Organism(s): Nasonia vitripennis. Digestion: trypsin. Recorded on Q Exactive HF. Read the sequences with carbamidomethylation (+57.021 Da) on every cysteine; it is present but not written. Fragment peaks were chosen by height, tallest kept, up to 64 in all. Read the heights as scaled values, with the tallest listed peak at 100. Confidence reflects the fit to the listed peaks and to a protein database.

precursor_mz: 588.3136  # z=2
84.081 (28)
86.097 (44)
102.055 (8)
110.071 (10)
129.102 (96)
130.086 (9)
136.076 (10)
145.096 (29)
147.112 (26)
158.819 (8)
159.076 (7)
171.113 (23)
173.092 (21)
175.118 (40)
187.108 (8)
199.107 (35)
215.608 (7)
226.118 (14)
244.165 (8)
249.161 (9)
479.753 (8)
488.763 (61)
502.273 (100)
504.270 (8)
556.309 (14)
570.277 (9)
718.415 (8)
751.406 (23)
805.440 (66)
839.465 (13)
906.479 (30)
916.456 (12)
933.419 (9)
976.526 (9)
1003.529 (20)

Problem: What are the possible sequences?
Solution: TAPTSTLNATAK
Estimated confidence: very likely, 90%
Other possibilities: none

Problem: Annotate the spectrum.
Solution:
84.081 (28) Imm-K-NH3
86.097 (44) Imm-L/I
102.055 (8) ?
110.071 (10) ?
129.102 (96) y1-H2O
130.086 (9) y1-NH3
136.076 (10) ?
145.096 (29) a2
147.112 (26) y1
158.819 (8) ?
159.076 (7) ?
171.113 (23) PT-CO internal
173.092 (21) b2
175.118 (40) ?
187.108 (8) ?
199.107 (35) PT internal
215.608 (7) ?
226.118 (14) ?
244.165 (8) ?
249.161 (9) ?
479.753 (8) ?
488.763 (61) ?
502.273 (100) y10++
504.270 (8) y5
556.309 (14) ?
570.277 (9) ?
718.415 (8) y7
751.406 (23) ?
805.440 (66) y8
839.465 (13) ?
906.479 (30) y9
916.456 (12) ?
933.419 (9) ?
976.526 (9) ?
1003.529 (20) y10

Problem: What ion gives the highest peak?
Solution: Assignment for m/z 502.273: y10++, i.e. the last 10 residues (PTSTLNATAK), charge 2+.